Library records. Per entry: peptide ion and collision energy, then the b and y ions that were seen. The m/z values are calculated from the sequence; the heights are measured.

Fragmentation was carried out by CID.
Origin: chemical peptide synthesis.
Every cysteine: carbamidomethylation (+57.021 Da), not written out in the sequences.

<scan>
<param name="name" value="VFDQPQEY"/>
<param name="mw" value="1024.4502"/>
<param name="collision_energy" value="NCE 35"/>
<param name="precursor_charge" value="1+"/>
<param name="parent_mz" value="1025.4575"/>
<mz_array>362.1711 439.1823 490.2296 536.2351 587.2824 664.2937 715.3409 779.3206 844.3835</mz_array>
<intensity_array>1 1 5 100 2 5 10 3 62</intensity_array>
<label>"b3" "y3" "b4" "y4" "b5" "y5" "b6" "y6" "b7"</label>
</scan>

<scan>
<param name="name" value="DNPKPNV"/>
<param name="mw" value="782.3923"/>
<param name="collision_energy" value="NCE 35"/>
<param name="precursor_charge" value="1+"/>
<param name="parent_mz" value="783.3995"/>
<mz_array>230.0771 327.1299 329.1819 455.2249 457.2769 552.2776 554.3297 666.3206 668.3726</mz_array>
<intensity_array>4 6 35 19 33 4 100 7 95</intensity_array>
<label>"b2" "b3" "y3" "b4" "y4" "b5" "y5" "b6" "y6"</label>
</scan>

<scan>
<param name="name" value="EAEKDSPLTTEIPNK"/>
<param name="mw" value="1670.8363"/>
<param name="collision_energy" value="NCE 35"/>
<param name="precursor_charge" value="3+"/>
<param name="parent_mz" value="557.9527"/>
<mz_array>351.1951 358.2085 401.7189 435.7138 471.2926 486.2376 506.7873 536.7615 550.3033 573.2515 600.3351 601.2828 657.8248 660.2835 701.3828 736.3856 763.3727 802.4305 870.4203 915.5146 971.4680</mz_array>
<intensity_array>35 73 77 23 77 31 8 12 4 4 100 65 50 8 73 15 8 62 19 4 8</intensity_array>
<label>"y6^2" "y3" "y7^2" "b8^2" "y4" "b9^2" "y9^2" "b10^2" "y10^2" "b5" "y5" "b11^2" "b12^2" "b6" "y6" "y13^2" "b14^2" "y7" "b8" "y8" "b9"</label>
</scan>

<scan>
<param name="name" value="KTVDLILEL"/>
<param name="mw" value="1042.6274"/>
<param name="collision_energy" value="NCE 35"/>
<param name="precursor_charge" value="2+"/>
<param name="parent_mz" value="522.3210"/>
<mz_array>230.1499 261.1445 329.2183 374.2286 392.2524 444.2453 456.7737 487.3126 557.3293 600.3967 670.4134 715.4236 783.4974 814.4921 912.5400</mz_array>
<intensity_array>1 27 6 52 11 9 52 48 56 4 89 6 100 2 69</intensity_array>
<label>"b2" "y2" "b3" "y3" "b7^2" "b4" "b8^2" "y4" "b5" "y5" "b6" "y6" "b7" "y7" "b8"</label>
</scan>